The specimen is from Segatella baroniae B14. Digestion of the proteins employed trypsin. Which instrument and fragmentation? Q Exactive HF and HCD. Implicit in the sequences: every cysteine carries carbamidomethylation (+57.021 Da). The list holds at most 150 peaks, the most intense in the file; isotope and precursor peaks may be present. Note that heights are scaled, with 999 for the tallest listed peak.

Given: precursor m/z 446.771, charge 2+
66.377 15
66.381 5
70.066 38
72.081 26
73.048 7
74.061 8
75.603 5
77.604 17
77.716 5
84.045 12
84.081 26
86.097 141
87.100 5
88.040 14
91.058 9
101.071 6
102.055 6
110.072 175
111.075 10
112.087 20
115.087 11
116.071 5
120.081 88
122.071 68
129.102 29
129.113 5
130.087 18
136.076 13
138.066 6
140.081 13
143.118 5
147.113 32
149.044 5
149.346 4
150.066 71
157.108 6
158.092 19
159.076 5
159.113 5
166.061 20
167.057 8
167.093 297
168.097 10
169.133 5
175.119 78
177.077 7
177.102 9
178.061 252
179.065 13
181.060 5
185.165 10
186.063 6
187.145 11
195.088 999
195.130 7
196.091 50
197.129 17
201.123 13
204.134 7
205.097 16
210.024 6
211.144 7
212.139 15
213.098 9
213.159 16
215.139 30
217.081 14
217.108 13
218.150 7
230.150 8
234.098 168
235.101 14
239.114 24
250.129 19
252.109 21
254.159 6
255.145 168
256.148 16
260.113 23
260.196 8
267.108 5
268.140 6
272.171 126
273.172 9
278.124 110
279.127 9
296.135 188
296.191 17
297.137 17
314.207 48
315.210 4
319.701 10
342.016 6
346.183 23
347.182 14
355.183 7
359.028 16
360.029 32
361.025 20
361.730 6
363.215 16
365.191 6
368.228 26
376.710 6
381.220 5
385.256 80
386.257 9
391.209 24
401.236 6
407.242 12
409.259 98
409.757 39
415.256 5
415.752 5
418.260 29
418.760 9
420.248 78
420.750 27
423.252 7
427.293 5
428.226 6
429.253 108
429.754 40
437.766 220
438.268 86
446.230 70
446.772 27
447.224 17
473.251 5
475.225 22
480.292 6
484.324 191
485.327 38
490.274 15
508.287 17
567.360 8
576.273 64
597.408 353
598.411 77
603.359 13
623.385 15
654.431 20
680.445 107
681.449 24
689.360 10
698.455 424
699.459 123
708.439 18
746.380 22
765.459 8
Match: GHTLVIPR
Estimated probability: 0.99
Modified residues: none | Share of listed intensity explained: 71% | Bonds covered: 7 of 7 | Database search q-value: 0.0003 | Neutral mass: 891.527 Da | Stretches of unproven order: none
Identified fragments:
- imm P, 70.066
- imm V, 72.081
- imm T, 74.061
- imm L/I, 86.097
- imm L/I 13C, 87.100
- imm H, 110.072
- imm H 13C, 111.075
- imm R-NH3, 112.087
- imm R, 129.113
- y1-H2O, 157.108
- y1-NH3, 158.092
- a2, 167.093
- a2 13C, 168.097
- y1, 175.119
- b2-H2O, 177.077
- internal LV-CO, 185.165
- internal TL-CO, 187.145
- b2, 195.088
- b2 13C, 196.091
- internal TL-H2O, 197.129
- internal IP, 211.144
- internal LV, 213.159
- internal TL, 215.139
- internal HT, 239.114
- y2-H2O, 254.159
- y2-NH3, 255.145
- y2-NH3 13C, 256.148
- a3, 268.140
- y2, 272.171
- y2 13C, 273.172
- b3-H2O, 278.124
- b3-H2O 13C, 279.127
- b3, 296.135
- b3 13C, 297.137
- internal TLV, 314.207
- internal TLV 13C, 315.210
- y3-NH3, 368.228
- y3, 385.256
- y3 13C, 386.257
- b4-H2O, 391.209
- y7-H2O 2+, 409.259
- y7-H2O 2+ 13C, 409.757
- y7 2+, 418.260
- y7 2+ 13C, 418.760
- internal TLVI, 427.293
- prec-H2O 2+, 437.766
- prec-H2O 2+ 13C, 438.268
- prec 2+, 446.772
- a5, 480.292
- y4, 484.324
- y4 13C, 485.327
- b5-H2O, 490.274
- b5, 508.287
- y5, 597.408
- y5 13C, 598.411
- b6-H2O, 603.359
- y6-H2O, 680.445
- y6-H2O 13C, 681.449
- y6, 698.455
- y6 13C, 699.459